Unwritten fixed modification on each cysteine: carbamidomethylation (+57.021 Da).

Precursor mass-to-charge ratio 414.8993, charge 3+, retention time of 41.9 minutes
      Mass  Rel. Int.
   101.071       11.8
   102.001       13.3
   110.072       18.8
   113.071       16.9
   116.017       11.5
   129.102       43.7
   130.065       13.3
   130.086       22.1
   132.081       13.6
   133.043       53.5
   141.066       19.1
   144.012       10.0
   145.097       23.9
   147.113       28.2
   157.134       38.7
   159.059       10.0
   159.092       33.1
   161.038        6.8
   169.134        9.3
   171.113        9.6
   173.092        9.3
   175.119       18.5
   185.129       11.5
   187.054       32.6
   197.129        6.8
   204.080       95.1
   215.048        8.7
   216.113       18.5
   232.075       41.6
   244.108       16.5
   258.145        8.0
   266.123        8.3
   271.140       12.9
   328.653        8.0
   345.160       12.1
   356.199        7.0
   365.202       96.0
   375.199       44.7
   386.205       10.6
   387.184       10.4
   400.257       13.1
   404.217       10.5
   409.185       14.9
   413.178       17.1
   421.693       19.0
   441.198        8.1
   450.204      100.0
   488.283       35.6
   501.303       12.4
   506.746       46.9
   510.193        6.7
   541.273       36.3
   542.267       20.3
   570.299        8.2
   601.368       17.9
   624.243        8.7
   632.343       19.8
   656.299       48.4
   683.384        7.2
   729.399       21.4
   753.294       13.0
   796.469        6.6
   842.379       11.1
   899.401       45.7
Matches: {"GKQEAQLLAER": "90%"}
PTMs: none
Elemental formula: C52H91N17O18
Monoisotopic mass: 1241.6728 Da
Intensity explained: 9%
Protein: Nuclear mitotic apparatus protein 1 (Numa1, E9Q7G0)
Species: Mus musculus
Neutral mass: 1241.676 Da
Order not fixed by the main ion series: G1-Q6, A9-E10
Fragment ions:
175.119: y1
375.199: y3
488.283: y4
601.368: y5
101.071: immonium Q
Another precursor seems to contribute: CALGWDHQEK (3+, m/z 415.19): y1 147.113, b2 232.075, b3 345.160, y3 404.217, y4 541.273, y5 656.299, y6 842.379, y7 899.401

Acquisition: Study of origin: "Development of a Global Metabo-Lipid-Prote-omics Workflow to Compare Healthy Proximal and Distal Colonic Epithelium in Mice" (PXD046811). Source organism: Mus musculus. Sample details: genotype: wild type; health: healthy. Digestion protease: trypsin. Measured on Q Exactive HF-X (HCD).